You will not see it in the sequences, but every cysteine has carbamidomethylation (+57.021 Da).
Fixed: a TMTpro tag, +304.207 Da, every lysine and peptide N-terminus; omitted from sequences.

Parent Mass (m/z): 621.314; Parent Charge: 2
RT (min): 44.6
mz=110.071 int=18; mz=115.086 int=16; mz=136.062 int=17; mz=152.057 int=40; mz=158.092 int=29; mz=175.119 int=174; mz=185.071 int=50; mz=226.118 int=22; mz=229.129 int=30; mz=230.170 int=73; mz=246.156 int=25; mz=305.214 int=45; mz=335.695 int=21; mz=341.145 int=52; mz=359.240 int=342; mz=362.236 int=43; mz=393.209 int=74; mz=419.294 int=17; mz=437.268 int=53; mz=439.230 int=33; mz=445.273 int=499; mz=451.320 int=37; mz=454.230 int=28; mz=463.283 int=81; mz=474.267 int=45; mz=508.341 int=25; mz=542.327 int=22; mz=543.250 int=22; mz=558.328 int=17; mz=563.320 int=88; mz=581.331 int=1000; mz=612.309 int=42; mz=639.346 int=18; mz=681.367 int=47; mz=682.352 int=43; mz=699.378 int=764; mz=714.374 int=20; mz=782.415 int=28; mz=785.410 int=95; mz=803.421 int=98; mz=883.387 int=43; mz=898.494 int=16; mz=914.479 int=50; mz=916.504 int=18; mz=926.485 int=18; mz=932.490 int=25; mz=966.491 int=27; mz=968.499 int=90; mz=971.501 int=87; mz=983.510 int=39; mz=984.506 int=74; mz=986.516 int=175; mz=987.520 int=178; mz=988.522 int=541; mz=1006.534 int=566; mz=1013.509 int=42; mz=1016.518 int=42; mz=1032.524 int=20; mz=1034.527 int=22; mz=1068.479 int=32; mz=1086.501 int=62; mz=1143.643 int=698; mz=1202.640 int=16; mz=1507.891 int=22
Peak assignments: 175.119 -> y1 +R | 246.156 -> y2 +A | 359.240 -> y3 +L | 474.267 -> y4 +D | 699.378 -> y6 +PQ | 362.236 -> b1 +G | 543.250 -> b2 +T(+79.97) | 883.387 -> b5 +PQD | 158.092 -> y1-NH3 | 229.129 -> y2-NH3 | 681.367 -> y6-H2O | 682.352 -> y6-NH3 | 782.415 -> y7-H3PO4 | 445.273 -> b2-H3PO4 | 542.327 -> b3-H3PO4 | 785.410 -> b5-H3PO4 | 898.494 -> b6-H3PO4 | 612.309 -> parent-H2O^2+ | 341.145 -> internal PQD | 454.230 -> internal PQDL | 305.214 -> intact tag
Shortlist:
#1 GT(+79.97)PQDLAR, probability 0.99
PTMs: phosphorylation on T2; Chemical formula: C43[13C]7H86N13[15N]2O19P; From protein: Talin-1 (Tln1, P26039); Position in protein: 1262-1269; Protein's organism: Mus musculus; Measured neutral mass: 1240.613 Da; Stretches of unproven order: P3-Q4

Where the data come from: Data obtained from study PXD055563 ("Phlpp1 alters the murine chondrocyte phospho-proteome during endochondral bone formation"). Source organism: Mus musculus. The sample: material: chondrocytes; extract: phosphopeptide enriched (Fe-NTA); fraction: 07. Digest: trypsin. Run on Orbitrap Fusion Lumos.